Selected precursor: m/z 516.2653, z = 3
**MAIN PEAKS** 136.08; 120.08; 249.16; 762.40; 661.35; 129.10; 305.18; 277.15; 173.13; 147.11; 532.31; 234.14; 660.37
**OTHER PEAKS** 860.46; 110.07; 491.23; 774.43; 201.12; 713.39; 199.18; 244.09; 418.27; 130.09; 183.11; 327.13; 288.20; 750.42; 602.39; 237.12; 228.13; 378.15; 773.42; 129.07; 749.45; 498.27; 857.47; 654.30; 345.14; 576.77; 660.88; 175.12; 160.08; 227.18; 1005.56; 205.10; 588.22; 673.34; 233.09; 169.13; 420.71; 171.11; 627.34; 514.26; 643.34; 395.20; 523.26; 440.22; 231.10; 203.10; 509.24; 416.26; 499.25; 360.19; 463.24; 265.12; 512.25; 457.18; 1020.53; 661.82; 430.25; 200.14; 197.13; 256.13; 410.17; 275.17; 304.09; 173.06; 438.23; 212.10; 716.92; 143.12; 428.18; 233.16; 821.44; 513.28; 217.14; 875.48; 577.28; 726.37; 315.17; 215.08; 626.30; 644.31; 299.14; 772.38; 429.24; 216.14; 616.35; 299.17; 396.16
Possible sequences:
1) YLMTYLTENLASK | 0.99
Calculated mass: 1545.7749 Da
Error: -0.5 ppm
Order taken from the database: Y1-L2, M3-T4
Explained peaks: 129.10 -> y1-H2O | 130.09 -> y1-NH3 | 136.08 -> Y immonium | 147.11 -> y1 | 200.14 -> int. NL-CO | 201.12 -> y4-NH3++ | 203.10 -> int. TE-CO | 205.10 -> int. MT-CO | 215.08 -> int. MT-H2O | 216.14 -> y2-H2O | 228.13 -> int. NL | 231.10 -> int. TE | 233.09 -> int. MT | 234.14 -> y2 | 237.12 -> int. TY-CO | 244.09 -> int. EN | 249.16 -> a2 | 265.12 -> int. TY | 277.15 -> b2 | 299.17 -> int. NLA | 305.18 -> y3 | 345.14 -> int. TEN | 378.15 -> int. MTY-H2O | 396.16 -> int. MTY | 418.27 -> y4 | 429.24 -> y8-H2O++ | 491.23 -> b4-H2O | 509.24 -> b4 | 532.31 -> y5 | 643.34 -> y6-H2O | 654.30 -> b5-H2O | 661.35 -> y6 | 762.40 -> y7 | 857.47 -> y8-H2O | 875.48 -> y8 | 1020.53 -> y9-H2O

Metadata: Sample origin: Maribacter sp. MAR_2009_72. Conditions of this sample: strain: MAR_2009_72 (DSM 29384); material: cells; medium: HaHa_100V with 0.3 g/L casamino acids; treatment: galactose; dose: 2 g/L; time: harvest at OD600 0.25. The digest was prepared with trypsin. These are HCD spectra acquired on Q Exactive HF.